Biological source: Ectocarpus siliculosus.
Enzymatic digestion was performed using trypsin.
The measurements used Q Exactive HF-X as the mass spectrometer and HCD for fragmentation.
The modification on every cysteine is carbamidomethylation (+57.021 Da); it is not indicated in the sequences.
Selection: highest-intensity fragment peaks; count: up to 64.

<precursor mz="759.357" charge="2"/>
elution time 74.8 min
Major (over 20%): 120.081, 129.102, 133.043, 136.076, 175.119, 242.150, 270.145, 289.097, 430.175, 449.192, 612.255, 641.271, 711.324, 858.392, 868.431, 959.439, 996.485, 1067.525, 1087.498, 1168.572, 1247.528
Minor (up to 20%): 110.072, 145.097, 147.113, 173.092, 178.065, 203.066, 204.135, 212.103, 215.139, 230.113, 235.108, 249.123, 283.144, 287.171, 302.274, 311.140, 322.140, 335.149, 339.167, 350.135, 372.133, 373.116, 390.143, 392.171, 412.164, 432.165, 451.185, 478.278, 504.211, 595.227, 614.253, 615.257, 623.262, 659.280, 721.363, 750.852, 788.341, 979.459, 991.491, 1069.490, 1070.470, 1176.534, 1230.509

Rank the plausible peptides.
SN(deam)FTAQFNEGFVR
Confidence: high

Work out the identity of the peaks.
{"175.119": "y1", "478.278": "y4", "721.363": "y6", "868.431": "y7", "996.485": "y8", "1067.525": "y9", "1168.572": "y10", "203.066": "b2", "350.135": "b3", "451.185": "b4", "979.459": "y8-NH3", "504.211": "b5-H2O", "322.140": "a3", "120.081": "immonium F"}

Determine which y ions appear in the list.
y1, y4, y6, y7, y8, y9 and y10.

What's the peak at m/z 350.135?
The signal at m/z 350.135 corresponds to b3, namely the first 3 residues (SNF), charge 1+.

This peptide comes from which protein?
60S ribosomal protein L7a (Esi_0043_0040, D8LN40), residues 212 to 224.